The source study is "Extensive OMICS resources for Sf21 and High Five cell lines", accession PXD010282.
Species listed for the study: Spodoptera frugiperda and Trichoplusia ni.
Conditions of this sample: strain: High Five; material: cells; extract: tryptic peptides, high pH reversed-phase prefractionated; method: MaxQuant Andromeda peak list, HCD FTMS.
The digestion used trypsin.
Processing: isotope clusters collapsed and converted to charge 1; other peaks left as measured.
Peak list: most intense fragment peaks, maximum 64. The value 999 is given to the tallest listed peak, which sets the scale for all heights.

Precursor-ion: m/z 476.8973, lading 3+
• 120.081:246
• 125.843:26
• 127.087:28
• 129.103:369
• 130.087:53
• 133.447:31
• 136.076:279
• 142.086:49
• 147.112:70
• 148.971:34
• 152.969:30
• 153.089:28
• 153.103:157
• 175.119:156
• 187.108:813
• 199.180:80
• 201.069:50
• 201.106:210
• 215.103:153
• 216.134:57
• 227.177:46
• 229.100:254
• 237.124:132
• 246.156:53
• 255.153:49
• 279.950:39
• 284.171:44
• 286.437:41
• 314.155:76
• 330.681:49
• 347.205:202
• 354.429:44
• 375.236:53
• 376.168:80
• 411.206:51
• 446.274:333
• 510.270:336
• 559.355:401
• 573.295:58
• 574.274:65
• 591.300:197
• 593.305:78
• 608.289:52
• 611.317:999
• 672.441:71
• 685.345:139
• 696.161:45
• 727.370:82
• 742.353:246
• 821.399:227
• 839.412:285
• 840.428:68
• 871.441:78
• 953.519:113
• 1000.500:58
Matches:
1. DVDVESVTNWHK | 99%
Explained intensity: 22%
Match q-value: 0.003
Order taken from the database: D1-V2, D3-V4, S6-V7, T8-W10
Annotation: 129.103: y1-H2O | 130.087: y1-NH3 | 147.112: y1 | 187.108: a2 | 215.103: b2 | 284.171: y2 | 685.345: y5 | 871.441: y7 | 1000.500: y8